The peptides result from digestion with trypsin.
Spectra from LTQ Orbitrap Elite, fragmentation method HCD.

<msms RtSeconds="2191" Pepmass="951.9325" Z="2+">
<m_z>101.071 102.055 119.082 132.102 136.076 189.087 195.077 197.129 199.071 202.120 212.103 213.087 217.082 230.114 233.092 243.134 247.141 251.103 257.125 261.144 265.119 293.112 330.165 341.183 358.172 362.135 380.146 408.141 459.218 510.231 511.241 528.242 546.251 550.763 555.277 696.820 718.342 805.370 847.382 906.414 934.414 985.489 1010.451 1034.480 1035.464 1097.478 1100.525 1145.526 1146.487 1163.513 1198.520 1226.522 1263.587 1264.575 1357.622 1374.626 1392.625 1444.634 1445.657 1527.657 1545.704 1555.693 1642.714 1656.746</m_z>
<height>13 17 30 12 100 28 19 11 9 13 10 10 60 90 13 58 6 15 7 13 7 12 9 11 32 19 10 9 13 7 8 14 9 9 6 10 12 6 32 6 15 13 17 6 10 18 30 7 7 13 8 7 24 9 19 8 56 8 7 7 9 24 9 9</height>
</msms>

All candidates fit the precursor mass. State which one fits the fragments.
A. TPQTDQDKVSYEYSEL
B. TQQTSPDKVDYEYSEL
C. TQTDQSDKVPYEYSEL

Selected: B, TQQTSPDKVDYEYSEL. The counts of b and y ions that match are 10 for A, 19 for B and 11 for C.

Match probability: 99%
Peaks accounted for: y(1) at 132.102, y(2) at 261.144, y(4) at 511.241, y(9) at 1145.526, y(11) at 1357.622, y(12) at 1444.634, y(13) at 1545.704, b(2) at 230.114, b(3) at 358.172, b(4) at 459.218, b(5) at 546.251, b(9) at 985.489, b(10) at 1100.525, b(10)^2+ at 550.763, b(11) at 1263.587, b(12) at 1392.625, b(12)^2+ at 696.820, b(13) at 1555.693, b(14) at 1642.714, y(2)-18 at 243.134, y(3)-18 at 330.165, y(14)-17 at 1656.746, b(2)-18 at 212.103, b(2)-17 at 213.087, b(5)-18 at 528.242, b(12)-18 at 1374.626, a(2) at 202.120, int. TS at 189.087, int. SE-18 at 199.071, int. SE at 217.082, int. YS-18 at 233.092, int. YS at 251.103, int. QQ at 257.125, int. YE-28 at 265.119, int. YE at 293.112, int. PDK at 341.183, int. EYS-18 at 362.135, int. EYS at 380.146, int. DYE at 408.141, int. PDKVD at 555.277, int. PDKVDY at 718.342, Imm-Q at 101.071, Imm-E at 102.055, Imm-Y at 136.076